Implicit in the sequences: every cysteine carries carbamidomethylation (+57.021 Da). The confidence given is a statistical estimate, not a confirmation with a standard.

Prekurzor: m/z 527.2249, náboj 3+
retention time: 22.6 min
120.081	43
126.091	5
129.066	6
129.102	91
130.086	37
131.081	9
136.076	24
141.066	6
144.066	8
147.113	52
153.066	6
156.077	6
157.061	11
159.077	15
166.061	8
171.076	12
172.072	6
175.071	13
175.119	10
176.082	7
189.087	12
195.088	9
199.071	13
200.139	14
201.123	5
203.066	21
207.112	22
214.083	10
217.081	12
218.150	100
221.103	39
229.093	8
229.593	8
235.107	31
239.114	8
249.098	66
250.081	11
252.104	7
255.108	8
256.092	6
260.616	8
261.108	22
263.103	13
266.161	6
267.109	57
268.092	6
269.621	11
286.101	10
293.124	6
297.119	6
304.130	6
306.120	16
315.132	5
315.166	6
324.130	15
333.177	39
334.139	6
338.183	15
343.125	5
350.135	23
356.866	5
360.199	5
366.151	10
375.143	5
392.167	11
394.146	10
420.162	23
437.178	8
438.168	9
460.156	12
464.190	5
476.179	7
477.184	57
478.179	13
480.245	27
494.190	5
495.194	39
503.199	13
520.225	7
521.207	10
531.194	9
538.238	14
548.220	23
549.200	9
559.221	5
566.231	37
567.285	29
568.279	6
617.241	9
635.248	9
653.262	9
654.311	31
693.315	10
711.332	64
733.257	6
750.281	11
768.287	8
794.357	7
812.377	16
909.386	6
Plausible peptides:
- EHGNGASDTGSSFDAK | 99%
Precursor mass error: -1.1 ppm
Intensity explained: 72%
Labelled peaks: 120.081 is imm F, 129.066 is int. GA, 129.102 is y1-H2O, 130.086 is y1-NH3, 131.081 is int. AS-CO, 141.066 is int. AS-H2O, 147.113 is y1, 157.061 is int. SS-H2O, 159.077 is int. AS, 172.072 is int. GN, 175.071 is int. SS, 189.087 is int. DT-CO, 195.088 is int. HG, 199.071 is int. DT-H2O, 200.139 is y2-H2O, 201.123 is y2-NH3, 203.066 is int. SD, 207.112 is int. SF-CO, 217.081 is int. DT, 218.150 is y2, 229.093 is int. GNG, 235.107 is int. SF, 239.114 is a2, 249.098 is b2-H2O, 263.103 is int. FD, 267.109 is b2, 306.120 is b3-H2O, 315.166 is y3-H2O, 324.130 is b3, 333.177 is y3, 334.139 is int. FDA, 350.135 is int. SFD, 366.151 is int. HGNG, 420.162 is b4-H2O, 438.168 is b4, 477.184 is b5-H2O, 480.245 is y4, 495.194 is b5, 538.238 is a6, 548.220 is b6-H2O, 549.200 is b6-NH3, 566.231 is b6, 635.248 is b7-H2O, 653.262 is b7, 654.311 is y6, 693.315 is y7-H2O, 711.332 is y7, 750.281 is b8-H2O, 768.287 is b8, 812.377 is y8, 909.386 is y9-H2O

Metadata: Sample: Treponema denticola ATCC 35405. The peptides result from digestion with trypsin. Spectra were acquired by HCD fragmentation; the instrument was Q Exactive.